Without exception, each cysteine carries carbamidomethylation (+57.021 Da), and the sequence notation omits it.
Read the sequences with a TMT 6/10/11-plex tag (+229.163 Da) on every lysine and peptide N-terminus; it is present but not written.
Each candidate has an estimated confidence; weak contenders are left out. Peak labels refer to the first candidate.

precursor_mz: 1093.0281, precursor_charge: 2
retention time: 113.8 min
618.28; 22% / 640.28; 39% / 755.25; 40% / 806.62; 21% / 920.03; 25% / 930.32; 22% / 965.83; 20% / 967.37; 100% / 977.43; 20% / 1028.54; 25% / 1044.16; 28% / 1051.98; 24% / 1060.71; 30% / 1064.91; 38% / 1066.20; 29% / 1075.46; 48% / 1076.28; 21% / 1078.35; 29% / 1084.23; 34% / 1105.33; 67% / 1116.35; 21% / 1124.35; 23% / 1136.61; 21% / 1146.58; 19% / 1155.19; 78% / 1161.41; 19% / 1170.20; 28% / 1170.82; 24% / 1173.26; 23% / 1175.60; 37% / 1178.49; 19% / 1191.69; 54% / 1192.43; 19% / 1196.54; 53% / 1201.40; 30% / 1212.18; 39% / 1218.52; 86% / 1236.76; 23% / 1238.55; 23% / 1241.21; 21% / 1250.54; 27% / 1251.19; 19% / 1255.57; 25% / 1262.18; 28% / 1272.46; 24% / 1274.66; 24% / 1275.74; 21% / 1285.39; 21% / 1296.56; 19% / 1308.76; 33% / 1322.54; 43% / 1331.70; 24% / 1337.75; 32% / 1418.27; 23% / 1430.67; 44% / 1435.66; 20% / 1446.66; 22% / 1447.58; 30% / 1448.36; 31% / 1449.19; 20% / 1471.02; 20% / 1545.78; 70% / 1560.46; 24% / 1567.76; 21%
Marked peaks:
640.28 → y5
755.25 → y6 +D
967.37 → y8 +PN[Deamidated]
1322.54 → y11 +NQI
1435.66 → y12 +L
977.43 → b6
1218.52 → b8 +QI
1430.67 → b10 +PN[Deamidated]
1545.78 → b11 +D
1084.23 → prec-H2O(2+)
Best hit: FNQMLNQIPN[Deamidated]DYQSSR
Confidence in the match: 70%
Could also be: none

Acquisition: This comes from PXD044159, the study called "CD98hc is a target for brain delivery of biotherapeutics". Sample organism: Homo sapiens. The peptides come from proteins digested with trypsin. Which instrument and fragmentation? Orbitrap Fusion and CID. Low-resolution MS/MS; allow 0.5 m/z on fragment masses.